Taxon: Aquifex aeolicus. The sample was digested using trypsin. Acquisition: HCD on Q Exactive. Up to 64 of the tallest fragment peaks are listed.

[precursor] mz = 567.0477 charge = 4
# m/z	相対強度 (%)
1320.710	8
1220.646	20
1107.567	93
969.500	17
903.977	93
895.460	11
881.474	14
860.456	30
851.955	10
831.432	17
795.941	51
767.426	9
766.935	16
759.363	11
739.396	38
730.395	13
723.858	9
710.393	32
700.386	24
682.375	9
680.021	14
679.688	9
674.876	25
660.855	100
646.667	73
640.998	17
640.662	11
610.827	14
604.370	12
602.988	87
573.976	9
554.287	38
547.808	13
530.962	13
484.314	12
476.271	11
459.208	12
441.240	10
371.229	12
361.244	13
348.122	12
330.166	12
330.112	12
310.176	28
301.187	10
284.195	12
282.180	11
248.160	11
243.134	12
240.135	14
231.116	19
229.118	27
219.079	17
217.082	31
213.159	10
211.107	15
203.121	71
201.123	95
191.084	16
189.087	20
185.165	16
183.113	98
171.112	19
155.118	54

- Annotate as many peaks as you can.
  internal SE-CO 189.087; internal MS-CO 191.084; a2 201.123; internal VM-CO 203.121; b2-H2O 211.107; internal SE 217.082; internal MS 219.079; b2 229.118; internal VM 231.116; internal EL 243.134; y2 248.160; b3-H2O 310.176; internal MSE-H2O 330.112; internal SEL 330.166; internal MSE 348.122; y3 361.244; internal LEK 371.229; y7²⁺ 441.240; internal SELE 459.208; y4 476.271; internal LEKL 484.314; y13³⁺ 530.962; y9²⁺ 554.287; y14³⁺ 573.976; y15³⁺ 602.988; y5 604.370; y10²⁺ 610.827; y16³⁺ 646.667; y11²⁺ 674.876; y17³⁺ 679.688; y17³⁺+i 680.021; y12-H2O²⁺ 730.395; y12²⁺ 739.396; y6 767.426; y13²⁺ 795.941; y14-NH3²⁺ 851.955; y14²⁺ 860.456; y7 881.474; b15²⁺ 895.460; y15²⁺ 903.977; y16²⁺ 969.500; y9 1107.567; y10 1220.646

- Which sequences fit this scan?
    EVVMSELEKLPENYKDITK (99%)

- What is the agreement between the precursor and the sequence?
  Against the calculated m/z of 567.0475, the error is +0.3 ppm.